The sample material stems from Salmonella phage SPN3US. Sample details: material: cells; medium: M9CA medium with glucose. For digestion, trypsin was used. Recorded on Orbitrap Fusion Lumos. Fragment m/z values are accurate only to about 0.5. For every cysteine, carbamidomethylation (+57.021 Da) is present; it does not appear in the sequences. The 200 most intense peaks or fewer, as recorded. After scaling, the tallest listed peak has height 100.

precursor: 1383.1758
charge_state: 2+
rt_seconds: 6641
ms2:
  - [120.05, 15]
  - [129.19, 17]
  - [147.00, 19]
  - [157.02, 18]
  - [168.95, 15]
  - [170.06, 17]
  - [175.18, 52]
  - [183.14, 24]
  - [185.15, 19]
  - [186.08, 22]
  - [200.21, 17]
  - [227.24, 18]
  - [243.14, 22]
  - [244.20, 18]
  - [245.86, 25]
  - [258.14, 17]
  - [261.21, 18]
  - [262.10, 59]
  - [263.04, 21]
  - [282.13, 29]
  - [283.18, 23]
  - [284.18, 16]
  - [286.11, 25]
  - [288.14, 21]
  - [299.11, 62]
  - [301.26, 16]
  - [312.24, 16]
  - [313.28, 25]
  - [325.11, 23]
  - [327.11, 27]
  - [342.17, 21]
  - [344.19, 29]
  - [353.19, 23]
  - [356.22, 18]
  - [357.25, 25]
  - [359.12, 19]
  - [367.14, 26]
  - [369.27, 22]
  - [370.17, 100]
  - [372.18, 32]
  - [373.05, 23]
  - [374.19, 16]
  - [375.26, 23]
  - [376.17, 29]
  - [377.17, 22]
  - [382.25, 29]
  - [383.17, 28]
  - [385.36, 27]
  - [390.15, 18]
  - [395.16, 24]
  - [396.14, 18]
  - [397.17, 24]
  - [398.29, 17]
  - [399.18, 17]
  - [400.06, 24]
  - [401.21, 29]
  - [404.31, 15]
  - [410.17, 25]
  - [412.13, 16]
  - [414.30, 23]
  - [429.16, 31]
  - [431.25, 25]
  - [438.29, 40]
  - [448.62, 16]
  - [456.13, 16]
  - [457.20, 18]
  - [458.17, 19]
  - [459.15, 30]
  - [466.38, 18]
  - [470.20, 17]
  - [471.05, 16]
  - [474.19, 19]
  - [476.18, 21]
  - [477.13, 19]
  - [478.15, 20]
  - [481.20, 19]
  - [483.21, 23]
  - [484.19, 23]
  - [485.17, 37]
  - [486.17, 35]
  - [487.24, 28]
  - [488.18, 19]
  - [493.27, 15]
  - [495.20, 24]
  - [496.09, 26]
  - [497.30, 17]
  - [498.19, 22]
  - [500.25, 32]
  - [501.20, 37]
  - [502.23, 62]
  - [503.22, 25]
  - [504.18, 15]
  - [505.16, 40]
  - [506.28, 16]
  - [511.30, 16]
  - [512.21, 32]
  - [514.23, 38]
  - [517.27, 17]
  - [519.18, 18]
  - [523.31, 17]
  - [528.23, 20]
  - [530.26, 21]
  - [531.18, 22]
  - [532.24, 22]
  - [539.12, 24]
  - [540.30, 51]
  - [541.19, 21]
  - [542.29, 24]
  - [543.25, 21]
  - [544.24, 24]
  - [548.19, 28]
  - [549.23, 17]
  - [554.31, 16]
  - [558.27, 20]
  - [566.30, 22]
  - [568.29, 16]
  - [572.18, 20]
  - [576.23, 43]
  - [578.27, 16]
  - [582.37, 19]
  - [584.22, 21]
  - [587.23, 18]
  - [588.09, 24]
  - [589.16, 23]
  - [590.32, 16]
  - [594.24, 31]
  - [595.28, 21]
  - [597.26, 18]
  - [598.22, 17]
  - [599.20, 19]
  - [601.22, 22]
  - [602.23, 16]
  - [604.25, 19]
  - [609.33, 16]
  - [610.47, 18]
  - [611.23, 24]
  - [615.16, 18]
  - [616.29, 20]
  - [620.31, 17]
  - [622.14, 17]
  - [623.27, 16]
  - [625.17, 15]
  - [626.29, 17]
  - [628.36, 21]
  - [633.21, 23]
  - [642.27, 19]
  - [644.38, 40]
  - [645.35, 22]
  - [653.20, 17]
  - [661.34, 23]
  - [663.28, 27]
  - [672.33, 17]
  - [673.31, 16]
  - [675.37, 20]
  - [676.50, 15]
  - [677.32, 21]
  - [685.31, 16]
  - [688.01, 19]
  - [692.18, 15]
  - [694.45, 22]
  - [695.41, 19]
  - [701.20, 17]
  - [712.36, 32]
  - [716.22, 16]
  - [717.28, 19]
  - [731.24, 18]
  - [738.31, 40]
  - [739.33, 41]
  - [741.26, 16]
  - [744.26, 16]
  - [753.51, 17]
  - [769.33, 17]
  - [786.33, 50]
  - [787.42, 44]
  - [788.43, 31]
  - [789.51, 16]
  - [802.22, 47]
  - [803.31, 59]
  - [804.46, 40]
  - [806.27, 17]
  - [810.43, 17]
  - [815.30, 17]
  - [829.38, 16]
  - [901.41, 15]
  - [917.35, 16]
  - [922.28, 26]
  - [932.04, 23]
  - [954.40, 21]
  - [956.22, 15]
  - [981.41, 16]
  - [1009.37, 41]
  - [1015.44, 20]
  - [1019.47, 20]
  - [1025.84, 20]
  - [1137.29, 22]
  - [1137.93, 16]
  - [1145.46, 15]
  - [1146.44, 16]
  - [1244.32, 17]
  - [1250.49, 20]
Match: ALNALGATPMDLM[Oxidation]SILQSMQSAGCLR (confidence 80%); else ALNALGATPM[Oxidation]DLMSILQSMQSAGCLR (confidence 20%)
Positional isomers that this scan does not fully resolve.
Observed mass: 2764.337 Da
Peak labels, assuming the first: {"157.02": "y_1-H2O or a_2", "175.18": "y_1", "185.15": "b_2", "282.13": "b_3-NH3", "288.14": "y_2", "299.11": "b_3", "342.17": "a_4", "370.17": "b_4", "483.21": "b_5", "505.16": "y_4", "506.28": "y_4 isotope", "540.30": "b_6", "541.19": "b_6 isotope", "558.27": "y_5-H2O", "576.23": "y_5", "594.24": "b_7-NH3", "611.23": "b_7", "663.28": "y_6", "712.36": "b_8", "922.28": "y_8", "1009.37": "y_9", "1250.49": "y_11"}